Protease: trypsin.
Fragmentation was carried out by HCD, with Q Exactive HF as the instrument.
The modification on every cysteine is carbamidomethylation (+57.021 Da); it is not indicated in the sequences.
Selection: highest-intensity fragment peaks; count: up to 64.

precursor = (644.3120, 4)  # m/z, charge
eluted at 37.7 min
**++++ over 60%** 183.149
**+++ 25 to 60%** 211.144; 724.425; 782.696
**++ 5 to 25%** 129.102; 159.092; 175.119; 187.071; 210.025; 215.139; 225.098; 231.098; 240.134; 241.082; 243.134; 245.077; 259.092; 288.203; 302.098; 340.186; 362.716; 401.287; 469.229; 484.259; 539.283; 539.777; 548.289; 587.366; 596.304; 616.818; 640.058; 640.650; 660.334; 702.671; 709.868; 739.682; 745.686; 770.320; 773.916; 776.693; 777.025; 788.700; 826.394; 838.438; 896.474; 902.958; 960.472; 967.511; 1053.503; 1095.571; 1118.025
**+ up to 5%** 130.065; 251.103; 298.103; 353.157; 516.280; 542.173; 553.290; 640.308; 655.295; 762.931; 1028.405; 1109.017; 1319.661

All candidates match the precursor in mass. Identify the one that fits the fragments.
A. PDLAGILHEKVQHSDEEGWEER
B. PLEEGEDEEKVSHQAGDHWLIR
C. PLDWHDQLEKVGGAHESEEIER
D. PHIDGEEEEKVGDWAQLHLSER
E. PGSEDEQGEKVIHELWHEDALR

Answer: B
Counting the matched b and y ions gives 2 for A, 33 for B, 5 for C, 2 for D and 4 for E.

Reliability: high
Fragment matches: imm. W = 159.092; y1 = 175.119; a2 = 183.149; EG internal = 187.071; b2 = 211.144; LE-CO internal = 215.139; SH internal = 225.098; EE-CO internal = 231.098; EE-H2O internal = 241.082; LE internal = 243.134; ED internal = 245.077; EE internal = 259.092; y2 = 288.203; GED internal = 302.098; b3 = 340.186; SHQ internal = 353.157; y5 2+ = 362.716; y3 = 401.287; b4 = 469.229; y8 2+ = 484.259; y13 3+ = 516.280; y9-H2O 2+ = 539.283; y9-NH3 2+ = 539.777; y9 2+ = 548.289; y4 = 587.366; y10 2+ = 616.818; precursor-NH3 4+ = 640.058; precursor-NH3 4+ M+1 = 640.308; y16 3+ = 640.650; b6 = 655.295; y11 2+ = 660.334; y18 3+ = 702.671; y12 2+ = 709.868; y5 = 724.425; y19 3+ = 745.686; b7 = 770.320; y13 2+ = 773.916; y20 3+ = 788.700; y21 3+ = 826.394; y14 2+ = 838.438; y7 = 896.474; y15 2+ = 902.958; y16 2+ = 960.472; y8 = 967.511; b9 = 1028.405; y18 2+ = 1053.503; y9 = 1095.571; y19-H2O 2+ = 1109.017; y19 2+ = 1118.025; y11 = 1319.661